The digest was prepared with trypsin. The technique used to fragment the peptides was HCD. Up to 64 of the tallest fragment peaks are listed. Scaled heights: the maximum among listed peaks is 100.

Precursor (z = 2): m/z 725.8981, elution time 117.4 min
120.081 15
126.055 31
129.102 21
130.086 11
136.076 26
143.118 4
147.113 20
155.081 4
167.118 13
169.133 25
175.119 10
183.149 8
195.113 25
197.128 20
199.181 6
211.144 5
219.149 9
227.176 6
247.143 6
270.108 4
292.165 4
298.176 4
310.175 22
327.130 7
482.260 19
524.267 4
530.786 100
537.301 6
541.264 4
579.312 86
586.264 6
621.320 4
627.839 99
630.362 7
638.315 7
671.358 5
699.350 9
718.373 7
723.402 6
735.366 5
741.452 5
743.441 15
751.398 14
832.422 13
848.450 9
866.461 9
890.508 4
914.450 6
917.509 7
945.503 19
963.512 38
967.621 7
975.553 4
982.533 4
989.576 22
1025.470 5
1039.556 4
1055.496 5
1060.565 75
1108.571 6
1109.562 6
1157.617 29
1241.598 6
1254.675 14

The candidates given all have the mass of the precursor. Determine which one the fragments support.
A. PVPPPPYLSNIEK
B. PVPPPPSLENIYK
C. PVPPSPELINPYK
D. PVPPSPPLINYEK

Which one? B, PVPPPPSLENIYK. For the b and y ions, the match counts are 11 for A, 13 for B, 9 for C and 8 for D.

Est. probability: 0.99
Peaks accounted for:
147.113,y1
310.175,y2
537.301,y4
866.461,y7
963.512,y8
482.260,y8^2
1060.565,y9
530.786,y9^2
1157.617,y10
579.312,y10^2
1254.675,y11
627.839,y11^2
197.128,b2
129.102,y1-H2O
130.086,y1-NH3
292.165,y2-H2O
848.450,y7-H2O
945.503,y8-H2O
169.133,a2
167.118,int PP-CO
195.113,int PP
298.176,int PSL
524.267,int PPSLE
541.264,int PSLEN
621.320,int PPPSLE
638.315,int PPSLEN
136.076,immonium Y